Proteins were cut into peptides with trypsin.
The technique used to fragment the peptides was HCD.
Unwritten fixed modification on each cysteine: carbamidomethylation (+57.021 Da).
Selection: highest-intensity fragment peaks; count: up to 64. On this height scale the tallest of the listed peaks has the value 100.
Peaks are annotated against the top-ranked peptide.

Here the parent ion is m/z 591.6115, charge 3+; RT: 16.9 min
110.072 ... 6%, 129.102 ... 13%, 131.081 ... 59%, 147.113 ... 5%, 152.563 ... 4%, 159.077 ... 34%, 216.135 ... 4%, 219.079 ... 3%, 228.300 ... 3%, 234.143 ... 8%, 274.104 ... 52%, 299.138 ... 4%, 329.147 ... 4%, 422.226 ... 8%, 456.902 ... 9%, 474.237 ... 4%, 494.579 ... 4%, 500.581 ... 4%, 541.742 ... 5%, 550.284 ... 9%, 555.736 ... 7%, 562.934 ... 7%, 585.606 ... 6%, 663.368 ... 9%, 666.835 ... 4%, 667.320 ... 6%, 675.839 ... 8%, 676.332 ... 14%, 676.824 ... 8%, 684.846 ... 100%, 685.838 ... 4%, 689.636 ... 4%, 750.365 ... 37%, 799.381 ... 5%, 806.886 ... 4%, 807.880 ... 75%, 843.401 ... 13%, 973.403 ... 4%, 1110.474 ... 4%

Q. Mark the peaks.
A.
147.113 → y1
234.143 → y2
422.226 → y4
550.284 → y5
663.368 → y6
684.846 → y12 2+
750.365 → y13 2+
500.581 → y13 3+
807.880 → y14 2+
843.401 → y15 2+
159.077 → b2
274.104 → b3
973.403 → b9
1110.474 → b10
555.736 → b10 2+
129.102 → y1-H2O
216.135 → y2-H2O
675.839 → y12-H2O 2+
676.332 → y12-NH3 2+
131.081 → a2
585.606 → precursor-H2O 3+
110.072 → immonium H

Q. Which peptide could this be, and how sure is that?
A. SADMPEREGHLQSTSK (near certain, 99%)